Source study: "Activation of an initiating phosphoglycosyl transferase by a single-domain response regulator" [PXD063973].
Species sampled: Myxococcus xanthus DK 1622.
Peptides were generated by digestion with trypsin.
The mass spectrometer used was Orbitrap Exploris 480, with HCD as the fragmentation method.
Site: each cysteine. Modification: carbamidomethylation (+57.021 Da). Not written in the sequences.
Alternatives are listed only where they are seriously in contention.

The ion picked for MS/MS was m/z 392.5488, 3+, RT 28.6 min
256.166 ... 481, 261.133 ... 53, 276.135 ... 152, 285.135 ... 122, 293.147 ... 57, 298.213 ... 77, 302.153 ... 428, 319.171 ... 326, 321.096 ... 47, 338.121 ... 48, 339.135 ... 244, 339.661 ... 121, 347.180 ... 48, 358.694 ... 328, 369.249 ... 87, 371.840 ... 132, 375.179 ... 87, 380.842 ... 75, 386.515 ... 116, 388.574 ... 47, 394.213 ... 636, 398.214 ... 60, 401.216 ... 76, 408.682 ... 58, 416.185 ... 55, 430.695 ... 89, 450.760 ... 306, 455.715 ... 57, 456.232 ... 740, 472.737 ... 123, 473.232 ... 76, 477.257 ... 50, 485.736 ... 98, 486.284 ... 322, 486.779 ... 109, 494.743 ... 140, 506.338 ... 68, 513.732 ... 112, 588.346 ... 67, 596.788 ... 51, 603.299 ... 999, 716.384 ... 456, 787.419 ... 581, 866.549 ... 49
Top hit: GFALALFHSGR - confident
Precursor mass error: -0.1 ppm
Explained intensity: 68%
Backbone bonds with an ion: 6 of 10
Organism: Myxococcus xanthus
Measured neutral mass: 1174.625 Da
Order not shown by the fragments: G1-A3, S9-R11
Annotated peaks: 256.166 -> internal ALA, 276.135 -> b3, 285.135 -> internal FH, 293.147 -> y5-H2O^2, 298.213 -> internal LAL, 302.153 -> y5^2, 319.171 -> y3, 358.694 -> y6^2, 369.249 -> internal ALAL, 394.213 -> y7^2, 450.760 -> y8^2, 456.232 -> y4, 603.299 -> y5, 716.384 -> y6, 787.419 -> y7